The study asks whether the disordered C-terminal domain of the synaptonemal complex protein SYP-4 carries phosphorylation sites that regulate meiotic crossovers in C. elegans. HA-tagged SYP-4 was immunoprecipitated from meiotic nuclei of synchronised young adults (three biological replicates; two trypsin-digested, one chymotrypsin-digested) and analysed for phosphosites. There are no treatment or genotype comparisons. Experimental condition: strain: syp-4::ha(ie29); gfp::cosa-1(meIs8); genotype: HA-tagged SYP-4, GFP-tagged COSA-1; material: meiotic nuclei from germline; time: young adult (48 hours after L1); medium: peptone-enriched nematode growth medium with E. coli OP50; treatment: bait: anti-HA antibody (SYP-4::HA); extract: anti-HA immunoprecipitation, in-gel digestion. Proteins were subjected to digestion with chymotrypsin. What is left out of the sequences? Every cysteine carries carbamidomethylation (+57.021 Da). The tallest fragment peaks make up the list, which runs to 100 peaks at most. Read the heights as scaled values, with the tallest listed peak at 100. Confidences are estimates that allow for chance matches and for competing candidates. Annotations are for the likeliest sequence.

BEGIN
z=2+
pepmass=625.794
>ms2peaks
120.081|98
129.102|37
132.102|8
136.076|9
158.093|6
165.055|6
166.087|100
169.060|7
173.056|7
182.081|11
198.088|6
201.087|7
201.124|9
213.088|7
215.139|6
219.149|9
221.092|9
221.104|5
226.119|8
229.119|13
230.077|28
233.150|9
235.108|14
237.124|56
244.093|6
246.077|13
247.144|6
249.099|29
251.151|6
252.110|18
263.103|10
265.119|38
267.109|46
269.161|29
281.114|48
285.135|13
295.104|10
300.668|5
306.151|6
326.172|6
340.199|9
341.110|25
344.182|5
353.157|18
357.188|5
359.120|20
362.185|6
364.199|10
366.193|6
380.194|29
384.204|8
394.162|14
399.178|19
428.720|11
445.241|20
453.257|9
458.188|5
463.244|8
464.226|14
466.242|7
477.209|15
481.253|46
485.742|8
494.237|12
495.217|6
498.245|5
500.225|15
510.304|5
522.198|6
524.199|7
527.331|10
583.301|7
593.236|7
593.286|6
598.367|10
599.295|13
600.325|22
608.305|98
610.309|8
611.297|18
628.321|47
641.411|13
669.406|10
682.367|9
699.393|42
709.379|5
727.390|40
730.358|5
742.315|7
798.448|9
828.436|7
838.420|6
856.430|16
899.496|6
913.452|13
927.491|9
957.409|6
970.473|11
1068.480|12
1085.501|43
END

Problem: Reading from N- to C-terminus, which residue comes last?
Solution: Phenylalanine (F).

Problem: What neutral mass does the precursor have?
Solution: Using (m/z − 1.00728) × 2, the mass is 1249.573 Da.

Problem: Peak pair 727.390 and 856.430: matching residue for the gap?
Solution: The residue matching the gap of 129.040 is glutamate (E), residue mass 129.043.

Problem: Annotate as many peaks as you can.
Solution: 166.087 y1; 281.114 y2; 524.199 y5; 481.253 b4; 628.321 b5; 727.390 b6; 364.199 b6^2; 856.430 b7; 428.720 b7^2; 913.452 b8; 970.473 b9; 485.742 b9^2; 1085.501 b10; 263.103 y2-H2O; 463.244 b4-H2O; 464.226 b4-NH3; 610.309 b5-H2O; 611.297 b5-NH3; 306.151 b5-NH3^2; 709.379 b6-H2O; 838.420 b7-H2O; 1068.480 b10-NH3; 453.257 a4; 600.325 a5; 699.393 a6; 828.436 a7; 230.077 GGD internal; 244.093 EGG internal; 353.157 TNH internal; 359.120 EGGD internal; 384.204 HFV internal; 399.178 NHF internal; 498.245 NHFV internal; 500.225 TNHF internal; 120.081 imm F

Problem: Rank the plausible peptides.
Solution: KTNHFVEGGDF (99%)

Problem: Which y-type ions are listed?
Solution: y1, y2 and y5.